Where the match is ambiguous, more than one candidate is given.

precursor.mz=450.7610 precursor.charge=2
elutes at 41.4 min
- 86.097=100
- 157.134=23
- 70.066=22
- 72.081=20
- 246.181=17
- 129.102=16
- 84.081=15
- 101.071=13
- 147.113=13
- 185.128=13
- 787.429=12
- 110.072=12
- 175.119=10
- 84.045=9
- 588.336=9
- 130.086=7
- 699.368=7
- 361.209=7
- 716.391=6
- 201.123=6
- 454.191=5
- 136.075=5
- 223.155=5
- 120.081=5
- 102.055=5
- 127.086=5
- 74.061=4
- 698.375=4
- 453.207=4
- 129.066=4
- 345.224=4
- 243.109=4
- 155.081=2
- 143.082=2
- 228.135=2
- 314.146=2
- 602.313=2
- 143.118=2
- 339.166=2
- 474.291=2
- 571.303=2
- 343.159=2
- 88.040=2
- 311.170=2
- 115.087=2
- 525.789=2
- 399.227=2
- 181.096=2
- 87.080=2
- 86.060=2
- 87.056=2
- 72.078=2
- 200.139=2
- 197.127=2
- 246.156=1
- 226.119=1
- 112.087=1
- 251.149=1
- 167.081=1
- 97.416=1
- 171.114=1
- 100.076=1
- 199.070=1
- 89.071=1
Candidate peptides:
- LAQNIDVK, secure, 99%
Modified residues: none
Molecular formula: C39H69N11O13
Monoisotopic mass: 899.5076 Da
Mass error: -0.2 ppm
Intensity explained: 70%
Protein match: Ubiquitin-associated and SH3 domain-containing protein B (Ubash3b, Q8BGG7)
Organism: Mus musculus
Precursor neutral mass: 899.507 Da
Residues the ladder does not order: none
Assigned peaks: 86.097 imm(L/I), 157.134 a2, 72.081 imm(V), 246.181 y2, 129.102 y1-H2O, 84.081 imm(K-NH3), 101.071 imm(Q), 147.113 y1, 185.128 b2, 787.429 y7, 84.045 imm(Q-NH3), 588.336 y5, 130.086 y1-NH3, 699.368 y6-NH3, 361.209 y3, 716.391 y6, 698.375 y6-H2O, 243.109 int. QN, 228.135 int. NI, 314.146 int. AQN, 474.291 y4, 571.303 y5-NH3, 343.159 int. NID, 88.040 imm(D), 87.056 imm(N), 200.139 int. NI-CO

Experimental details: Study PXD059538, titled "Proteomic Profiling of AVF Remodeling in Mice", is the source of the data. The biological material was derived from Mus musculus. The study examines early vascular remodeling after arteriovenous fistula (AVF) creation in mice. Inferior vena cava tissue was collected at postoperative day 7 from AVF and sham-operated male mice and profiled by proteomics to find differentially expressed proteins and pathways. Experimental condition: material: inferior vena cava tissue; time: postoperative day 7. The digestion used trypsin. What were the spectra measured on? Q Exactive HF.